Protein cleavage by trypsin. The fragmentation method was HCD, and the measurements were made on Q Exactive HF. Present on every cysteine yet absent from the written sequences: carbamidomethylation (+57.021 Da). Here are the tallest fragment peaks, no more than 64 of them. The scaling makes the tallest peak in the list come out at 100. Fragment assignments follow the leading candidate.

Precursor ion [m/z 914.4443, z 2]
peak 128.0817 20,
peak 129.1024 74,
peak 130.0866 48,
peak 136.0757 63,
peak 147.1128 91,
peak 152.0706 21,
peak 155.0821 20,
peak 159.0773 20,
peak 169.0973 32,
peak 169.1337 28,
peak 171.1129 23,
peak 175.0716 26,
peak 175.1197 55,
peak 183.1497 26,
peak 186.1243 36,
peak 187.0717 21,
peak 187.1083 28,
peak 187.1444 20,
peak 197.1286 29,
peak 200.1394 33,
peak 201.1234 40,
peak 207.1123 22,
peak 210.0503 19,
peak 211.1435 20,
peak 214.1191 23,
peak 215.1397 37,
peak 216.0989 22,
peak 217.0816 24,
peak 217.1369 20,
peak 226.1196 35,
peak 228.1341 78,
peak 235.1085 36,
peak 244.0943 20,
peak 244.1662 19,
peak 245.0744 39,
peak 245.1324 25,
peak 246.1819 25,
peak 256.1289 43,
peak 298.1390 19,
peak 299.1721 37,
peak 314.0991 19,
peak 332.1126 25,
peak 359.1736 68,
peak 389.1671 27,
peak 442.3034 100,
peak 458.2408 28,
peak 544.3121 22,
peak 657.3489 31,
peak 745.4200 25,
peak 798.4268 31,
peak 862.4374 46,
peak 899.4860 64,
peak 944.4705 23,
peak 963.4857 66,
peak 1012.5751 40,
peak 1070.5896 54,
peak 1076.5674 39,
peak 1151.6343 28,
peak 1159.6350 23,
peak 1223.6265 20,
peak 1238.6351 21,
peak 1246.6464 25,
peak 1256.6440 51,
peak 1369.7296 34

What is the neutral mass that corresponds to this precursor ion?
Neutral mass: 1826.874 Da; formula: (m/z − 1.00728) × 2.

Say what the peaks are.
y1 147.1128, y2 246.1819, y4 442.3034, y8 862.4374, y9 963.4857, y10 1076.5674, y11 1223.6265, b2 175.0716, b4 389.1671, y1-H2O 129.1024, y1-NH3 130.0866, y9-CH4SO 899.4860, y10-CH4SO 1012.5751, y11-CH4SO 1159.6350, b3-H2O 256.1289

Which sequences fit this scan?
SSVDESFITGESM(+15.99)PVVK (confidence 0.99)

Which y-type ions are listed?
y1, y2, y4, y8, y9, y10 and y11.

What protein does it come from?
P-type Cu(+) transporter (cua-1, G5EE14, Caenorhabditis elegans), residues 615 to 631; it is shared, with other genes numbering 1.